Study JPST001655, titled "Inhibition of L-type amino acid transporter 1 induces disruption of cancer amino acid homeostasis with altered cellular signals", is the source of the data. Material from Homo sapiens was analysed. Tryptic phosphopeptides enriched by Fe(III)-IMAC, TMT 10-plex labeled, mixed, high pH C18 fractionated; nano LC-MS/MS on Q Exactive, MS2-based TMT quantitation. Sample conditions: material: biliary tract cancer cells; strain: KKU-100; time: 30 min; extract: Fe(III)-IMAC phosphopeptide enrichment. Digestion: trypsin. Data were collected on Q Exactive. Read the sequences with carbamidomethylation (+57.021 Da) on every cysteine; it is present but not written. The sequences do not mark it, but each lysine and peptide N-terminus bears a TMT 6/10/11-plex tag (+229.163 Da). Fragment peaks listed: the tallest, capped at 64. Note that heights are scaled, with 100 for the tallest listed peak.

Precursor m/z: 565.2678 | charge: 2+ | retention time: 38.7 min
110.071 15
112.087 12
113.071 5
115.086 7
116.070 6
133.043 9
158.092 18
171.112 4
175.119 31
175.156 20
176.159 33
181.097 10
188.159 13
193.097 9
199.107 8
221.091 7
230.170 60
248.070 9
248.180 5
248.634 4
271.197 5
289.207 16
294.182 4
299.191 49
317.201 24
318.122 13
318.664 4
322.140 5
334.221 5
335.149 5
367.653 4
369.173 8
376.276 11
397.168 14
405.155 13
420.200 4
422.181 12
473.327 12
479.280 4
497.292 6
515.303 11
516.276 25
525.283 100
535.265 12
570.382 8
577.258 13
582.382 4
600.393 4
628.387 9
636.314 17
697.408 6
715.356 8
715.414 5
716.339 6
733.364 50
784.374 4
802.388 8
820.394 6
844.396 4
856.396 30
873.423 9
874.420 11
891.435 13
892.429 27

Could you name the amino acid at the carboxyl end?
R = arginine.

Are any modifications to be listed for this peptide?
Yes. The peptide carries the following: phosphorylation on S1.

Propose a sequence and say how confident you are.
S[+79.9663]PTLSCR 0.99

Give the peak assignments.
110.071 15 ?
112.087 12 immonium R-NH3
113.071 5 ?
115.086 7 ?
116.070 6 ?
133.043 9 immonium C(cam)
158.092 18 y1-NH3
171.112 4 ?
175.119 31 y1
175.156 20 ?
176.159 33 ?
181.097 10 ?
188.159 13 ?
193.097 9 ?
199.107 8 ?
221.091 7 ?
230.170 60 intact tag
248.070 9 ?
248.180 5 ?
248.634 4 ?
271.197 5 ?
289.207 16 ?
294.182 4 ?
299.191 49 ?
317.201 24 ?
318.122 13 y2-NH3
318.664 4 ?
322.140 5 ?
334.221 5 ?
335.149 5 y2
367.653 4 ?
369.173 8 a1
376.276 11 ?
397.168 14 b1
405.155 13 y3-NH3
420.200 4 ?
422.181 12 y3
473.327 12 ?
479.280 4 ?
497.292 6 b3-H3PO4
515.303 11 ?
516.276 25 prec-H3PO4 2+
525.283 100 ?
535.265 12 y4
570.382 8 ?
577.258 13 b3-H2O
582.382 4 ?
600.393 4 ?
628.387 9 ?
636.314 17 y5
697.408 6 b5-H3PO4
715.356 8 y6-H2O
715.414 5 ?
716.339 6 y6-NH3
733.364 50 y6
784.374 4 ?
802.388 8 ?
820.394 6 ?
844.396 4 ?
856.396 30 ?
873.423 9 ?
874.420 11 ?
891.435 13 ?
892.429 27 ?